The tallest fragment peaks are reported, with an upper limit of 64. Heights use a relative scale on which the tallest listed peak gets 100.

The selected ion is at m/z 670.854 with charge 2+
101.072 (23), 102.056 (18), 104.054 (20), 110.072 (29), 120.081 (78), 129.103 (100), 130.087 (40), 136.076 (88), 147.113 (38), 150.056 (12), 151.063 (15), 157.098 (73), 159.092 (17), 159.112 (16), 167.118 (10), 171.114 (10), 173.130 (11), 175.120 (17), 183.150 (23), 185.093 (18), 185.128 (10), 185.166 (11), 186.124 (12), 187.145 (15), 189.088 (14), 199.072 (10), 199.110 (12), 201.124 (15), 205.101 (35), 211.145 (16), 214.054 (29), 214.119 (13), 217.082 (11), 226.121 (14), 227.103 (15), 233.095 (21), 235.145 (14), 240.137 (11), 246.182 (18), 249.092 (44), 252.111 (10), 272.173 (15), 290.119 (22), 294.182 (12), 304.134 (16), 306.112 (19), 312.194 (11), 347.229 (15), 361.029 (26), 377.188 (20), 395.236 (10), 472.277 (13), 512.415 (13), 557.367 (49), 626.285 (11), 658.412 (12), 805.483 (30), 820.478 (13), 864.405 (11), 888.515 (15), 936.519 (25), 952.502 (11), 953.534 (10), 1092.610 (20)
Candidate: TM[+15.9949]GVMFTPLTVK
Match probability: 98%
PTMs: oxidation on M2 | Molecular formula: C60H101N13O17S2 | Taxon: Homo sapiens | Measured neutral mass: 1339.693 Da | Residues the ladder does not order: T1-M2, P8-L9
Peak labels:
mz,ion
104.054,imm(M)
120.081,imm(F)
129.103,y1-18
130.087,y1-17
147.113,y1
185.093,b2-64
246.182,y2
249.092,b2
294.182,int TPL-18
304.134,int M[+15.9949]GV
306.112,b3
312.194,int TPL
347.229,y3
557.367,y5
658.412,y6
805.483,y7
936.519,y8
1092.610,y10

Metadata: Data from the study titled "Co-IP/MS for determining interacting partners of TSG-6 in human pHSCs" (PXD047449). Organism of origin: Homo sapiens. Sample details: material: primary hepatic stellate cells; treatment: vehicle (PBS); time: 2 h; extract: anti-His tag co-immunoprecipitation. Proteins were digested with trypsin. Recorded with HCD fragmentation (instrument: Orbitrap Fusion).